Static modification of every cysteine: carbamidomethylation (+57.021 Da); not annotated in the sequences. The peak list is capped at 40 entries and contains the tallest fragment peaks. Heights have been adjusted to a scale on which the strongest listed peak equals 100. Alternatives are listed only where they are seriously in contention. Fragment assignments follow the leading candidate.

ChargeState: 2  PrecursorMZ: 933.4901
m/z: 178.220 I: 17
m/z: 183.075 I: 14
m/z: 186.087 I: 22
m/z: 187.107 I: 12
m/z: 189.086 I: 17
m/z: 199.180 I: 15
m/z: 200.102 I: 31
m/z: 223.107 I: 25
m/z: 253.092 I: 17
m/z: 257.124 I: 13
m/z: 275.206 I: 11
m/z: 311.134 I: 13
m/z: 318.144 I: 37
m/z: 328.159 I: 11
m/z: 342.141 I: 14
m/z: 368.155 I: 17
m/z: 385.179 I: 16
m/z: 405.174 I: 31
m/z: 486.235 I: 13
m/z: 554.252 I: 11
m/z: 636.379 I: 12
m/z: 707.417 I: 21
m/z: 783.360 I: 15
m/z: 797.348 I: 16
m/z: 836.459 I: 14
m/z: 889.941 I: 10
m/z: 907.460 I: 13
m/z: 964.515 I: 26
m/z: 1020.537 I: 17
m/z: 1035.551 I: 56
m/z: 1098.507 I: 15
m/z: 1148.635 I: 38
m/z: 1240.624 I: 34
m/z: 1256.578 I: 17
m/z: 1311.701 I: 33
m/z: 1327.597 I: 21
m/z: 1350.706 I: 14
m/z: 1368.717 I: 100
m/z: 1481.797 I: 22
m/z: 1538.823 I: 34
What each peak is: b2-NH3 = 183.075 | internal QG = 186.087 | internal SV = 187.107 | b2 = 200.102 | internal QQ = 257.124 | b3-NH3 = 311.134 | b3 = 328.159 | b4-NH3 = 368.155 | b4 = 385.179 | y5 = 636.379 | y6 = 707.417 | y7 = 836.459 | y8 = 964.515 | y9 = 1035.551 | y10 = 1148.635 | y11 = 1311.701 | y12-H2O = 1350.706 | y12 = 1368.717 | y13 = 1481.797 | y14 = 1538.823
Proposed peptide: AQQGIGYLAQEASVFRK (0.99)
PTMs: none
Formula: C83H132N24O25
Calculated monoisotopic mass: 1864.9795 Da
Precursor mass error: -7.4 ppm
Backbone bonds with an ion: 11 of 16
Protein match: ABC transporter related (Fjoh_0285, A5FN91)
Protein positions: 75-91
Precursor neutral mass: 1864.966 Da

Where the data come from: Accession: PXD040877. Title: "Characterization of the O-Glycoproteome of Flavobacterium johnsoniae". The biological material was derived from Flavobacterium johnsoniae UW101. Recorded for this sample: strain: UW101; material: soluble fraction; extract: SDS-PAGE gel bands, trypsin digest. Cleavage enzyme: trypsin. MS instrument: Orbitrap Fusion Lumos.